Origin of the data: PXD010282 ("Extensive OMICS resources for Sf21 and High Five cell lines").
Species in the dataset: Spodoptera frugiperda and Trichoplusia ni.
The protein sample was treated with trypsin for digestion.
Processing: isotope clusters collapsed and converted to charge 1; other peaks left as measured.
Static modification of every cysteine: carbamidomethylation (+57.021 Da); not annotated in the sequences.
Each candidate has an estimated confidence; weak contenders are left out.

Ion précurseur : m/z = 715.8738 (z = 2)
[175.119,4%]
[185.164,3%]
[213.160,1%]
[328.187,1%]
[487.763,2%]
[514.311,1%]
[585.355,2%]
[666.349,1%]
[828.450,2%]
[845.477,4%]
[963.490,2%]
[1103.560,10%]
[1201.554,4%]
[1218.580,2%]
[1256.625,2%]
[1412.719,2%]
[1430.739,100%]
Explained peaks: 175.12 y1, 185.16 a2, 213.16 b2, 328.19 b3, 487.76 y8^2, 514.31 y4-17, 828.45 y7-17, 845.48 y7, 1103.56 y9, 1201.55 y10-17, 1218.58 y10, 1256.63 b11, 1430.74 parent
Possible peptides:
1. VLDEEGWASLRR | 0.99
Calculated mass: 1429.7314 Da
Precursor mass error: +1.2 ppm
Bond coverage: 5 of 11
Taxon: Trichoplusia ni
Neutral mass: 1429.733 Da
Residues the ladder does not order: V1-L2, G6-R11